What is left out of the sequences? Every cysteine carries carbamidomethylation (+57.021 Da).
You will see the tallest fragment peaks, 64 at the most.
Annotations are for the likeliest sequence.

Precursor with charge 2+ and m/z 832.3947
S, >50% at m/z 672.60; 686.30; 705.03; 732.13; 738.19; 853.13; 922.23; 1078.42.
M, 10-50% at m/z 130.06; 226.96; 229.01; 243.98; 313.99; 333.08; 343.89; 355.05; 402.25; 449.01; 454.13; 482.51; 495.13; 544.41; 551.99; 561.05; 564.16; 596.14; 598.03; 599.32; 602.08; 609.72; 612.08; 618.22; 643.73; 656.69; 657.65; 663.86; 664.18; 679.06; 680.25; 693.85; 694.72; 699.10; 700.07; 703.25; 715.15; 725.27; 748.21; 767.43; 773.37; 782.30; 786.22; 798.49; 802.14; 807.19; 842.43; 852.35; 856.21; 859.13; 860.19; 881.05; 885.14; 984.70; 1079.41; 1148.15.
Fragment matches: 130.06 y1-NH3, 229.01 b2, 343.89 b3, 402.25 y4, 454.13 b4-H2O, 680.25 y6, 852.35 y8, 1078.42 y10, 1079.41 y10 isotope
Best match: VEDQNPEATYDALAK 90%
Modifications: none
Elemental formula: C71H110N18O28
Monoisotopic mass: 1662.7737 Da
Share of listed intensity explained: 16%
Residues the ladder does not order: V1-E2, Q4-N5, P6-E7, A8-T9, Y10-D11, A12-K15

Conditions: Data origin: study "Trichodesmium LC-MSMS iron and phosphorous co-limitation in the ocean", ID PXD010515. Sample from Trichodesmium erythraeum IMS101. Sample conditions: strain: IMS101. Protease: trypsin. Instrument: Orbitrap Fusion. Low-resolution MS/MS; allow 0.5 m/z on fragment masses.